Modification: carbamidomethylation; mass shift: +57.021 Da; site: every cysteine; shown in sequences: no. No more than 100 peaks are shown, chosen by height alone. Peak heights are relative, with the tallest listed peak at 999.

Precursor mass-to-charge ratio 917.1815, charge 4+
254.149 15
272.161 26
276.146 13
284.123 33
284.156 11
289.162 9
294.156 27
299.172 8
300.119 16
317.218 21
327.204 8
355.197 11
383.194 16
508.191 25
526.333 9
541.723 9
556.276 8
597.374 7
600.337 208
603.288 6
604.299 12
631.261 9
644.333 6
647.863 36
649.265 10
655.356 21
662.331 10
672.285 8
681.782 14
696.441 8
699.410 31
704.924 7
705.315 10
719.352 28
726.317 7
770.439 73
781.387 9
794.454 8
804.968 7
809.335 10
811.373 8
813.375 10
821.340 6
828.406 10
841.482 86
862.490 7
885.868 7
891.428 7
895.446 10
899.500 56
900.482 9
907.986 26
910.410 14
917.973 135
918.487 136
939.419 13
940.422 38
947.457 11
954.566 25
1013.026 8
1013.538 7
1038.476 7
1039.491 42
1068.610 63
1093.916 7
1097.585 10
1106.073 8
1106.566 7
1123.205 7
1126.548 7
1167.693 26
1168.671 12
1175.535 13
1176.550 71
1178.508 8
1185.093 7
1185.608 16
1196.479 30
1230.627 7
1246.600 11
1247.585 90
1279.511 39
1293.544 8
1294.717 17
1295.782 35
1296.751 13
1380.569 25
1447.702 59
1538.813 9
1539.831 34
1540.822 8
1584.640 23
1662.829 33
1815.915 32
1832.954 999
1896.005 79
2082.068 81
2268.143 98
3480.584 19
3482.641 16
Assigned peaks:
y3 317.218
y6 600.337
y7 699.410
y8 770.439
y9 841.482
y10 954.566
y11 1068.610
y12 1167.693
y13 1295.782
y14^2+ 704.924
y16^2+ 804.968
y17^2+ 862.490
y19 1896.005
y20^2+ 1013.026
y21 2082.068
y22^2+ 1106.073
y23 2268.143
y24^2+ 1185.093
b3 300.119
b7 672.285
b8 809.335
b11^2+ 541.723
b12 1196.479
b13^2+ 649.265
b16 1584.640
b17^2+ 821.340
b18^2+ 885.868
b22^2+ 1093.916
b13-18 1279.511
b14-18 1380.569
internal-PAD 284.123
internal-NLA 299.172
internal-VNL 327.204
internal-VPAD 383.194
y22^2+ isotope 1106.566
Assignment: SPDGSVEHTGDNTTGEGEGDDEAIKVNLAAVPADVAK 90%
Mods: none; Theoretical neutral mass: 3664.6976 Da; Error: -0.2 ppm; Intensity explained: 32%; Protein: General stress protein 16U (yceD8, A0ABY3Z8F8); Protein positions: 68-104; Protein's organism: Streptomyces rimosus; Neutral mass: 3664.697 Da; Order not shown by the fragments: S1-D3, G4-E7, T9-D11, G19-D20, P32-D34, V35-K37

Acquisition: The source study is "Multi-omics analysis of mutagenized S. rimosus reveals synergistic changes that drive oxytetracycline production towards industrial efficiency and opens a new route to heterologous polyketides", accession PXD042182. Taxonomy: Streptomyces rimosus subsp. rimosus. The sample: material: cells. Peptides were generated by digestion with trypsin. Recorded on Q Exactive HF. The software merged each recognised isotope cluster into one peak at charge 1.